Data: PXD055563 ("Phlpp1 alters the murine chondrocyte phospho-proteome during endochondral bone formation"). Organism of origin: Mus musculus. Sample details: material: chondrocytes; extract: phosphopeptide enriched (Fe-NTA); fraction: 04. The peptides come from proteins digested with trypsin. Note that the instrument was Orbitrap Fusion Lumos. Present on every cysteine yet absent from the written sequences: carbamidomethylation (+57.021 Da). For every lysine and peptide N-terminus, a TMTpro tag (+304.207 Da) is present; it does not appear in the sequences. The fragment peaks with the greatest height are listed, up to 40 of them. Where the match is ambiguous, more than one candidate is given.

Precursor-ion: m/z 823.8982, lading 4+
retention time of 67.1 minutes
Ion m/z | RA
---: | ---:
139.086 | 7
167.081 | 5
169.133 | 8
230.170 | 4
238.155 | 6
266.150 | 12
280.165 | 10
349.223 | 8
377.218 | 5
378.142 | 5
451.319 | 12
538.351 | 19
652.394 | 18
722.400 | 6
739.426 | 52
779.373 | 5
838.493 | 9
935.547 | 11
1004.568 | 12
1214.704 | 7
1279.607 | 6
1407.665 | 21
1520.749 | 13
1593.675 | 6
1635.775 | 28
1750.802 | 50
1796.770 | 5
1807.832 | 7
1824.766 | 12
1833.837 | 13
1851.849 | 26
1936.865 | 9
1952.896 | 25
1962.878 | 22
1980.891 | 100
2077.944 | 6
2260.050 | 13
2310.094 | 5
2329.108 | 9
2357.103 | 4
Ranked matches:
#1 TEEDRENTQIDDTEPLS(ph)PVSNSK (almost certain)
PTMs: phosphorylation on S17 | Chemical formula: C121[13C]14H221N32[15N]4O56P | Monoisotopic mass: 3291.5641 Da | Precursor error: -0.1 ppm | Intensity explained: 80% | Bond coverage: 15 of 22 | Measured neutral mass: 3291.564 Da
Peak assignments: PLS(ph) internal 378.142; y1+ 451.319; y2+ 538.351; y3+ 652.394; y4-NH3+ 722.400; y4+ 739.426; b4+ 779.373; y5+ 838.493; y6+ 935.547; y7-H3PO4+ 1004.568; y9-H3PO4+ 1214.704; b8+ 1279.607; b9+ 1407.665; b10+ 1520.749; b11+ 1635.775; b12+ 1750.802; b13-H2O+ 1833.837; b13+ 1851.849; a14+ 1952.896; b14-H2O+ 1962.878; b14+ 1980.891; b15+ 2077.944; b17-H3PO4+ 2260.050; b18-H3PO4+ 2357.103